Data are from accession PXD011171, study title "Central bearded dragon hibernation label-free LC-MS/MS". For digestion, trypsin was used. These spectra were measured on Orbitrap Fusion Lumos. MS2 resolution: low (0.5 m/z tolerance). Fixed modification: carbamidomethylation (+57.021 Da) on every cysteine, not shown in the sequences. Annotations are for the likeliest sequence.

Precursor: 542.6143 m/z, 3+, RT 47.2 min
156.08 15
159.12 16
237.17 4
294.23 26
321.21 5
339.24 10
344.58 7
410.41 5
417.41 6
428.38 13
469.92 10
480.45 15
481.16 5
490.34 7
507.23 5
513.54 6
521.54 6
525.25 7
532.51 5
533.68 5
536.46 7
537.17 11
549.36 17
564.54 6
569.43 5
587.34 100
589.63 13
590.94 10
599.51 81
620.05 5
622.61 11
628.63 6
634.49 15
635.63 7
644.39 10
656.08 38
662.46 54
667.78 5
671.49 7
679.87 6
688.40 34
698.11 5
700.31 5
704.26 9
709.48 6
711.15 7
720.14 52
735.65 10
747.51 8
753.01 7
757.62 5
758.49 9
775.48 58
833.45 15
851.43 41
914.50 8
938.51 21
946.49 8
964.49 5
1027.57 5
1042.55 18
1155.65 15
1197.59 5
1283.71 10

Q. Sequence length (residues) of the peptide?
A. It has 14 residues.

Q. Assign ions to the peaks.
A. 490.34 -> y4; 587.34 -> y5; 294.23 -> y5^2+; 688.40 -> y6; 851.43 -> y7; 964.49 -> y8; 339.24 -> b3; 549.36 -> b5; 662.46 -> b6; 775.48 -> b7; 938.51 -> b8; 469.92 -> b8^2+; 833.45 -> y7-H2O; 417.41 -> y7-H2O^2+; 946.49 -> y8-H2O; 321.21 -> b3-H2O; 758.49 -> b7-NH3; 634.49 -> a6; 644.39 -> y11^2+ or b6-H2O

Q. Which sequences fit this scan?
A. NSHPLIIYTPEREG
Confidence: confident

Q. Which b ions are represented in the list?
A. b3, b5, b6, b7 and b8.

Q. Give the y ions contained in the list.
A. y4, y5, y6, y7 and y8.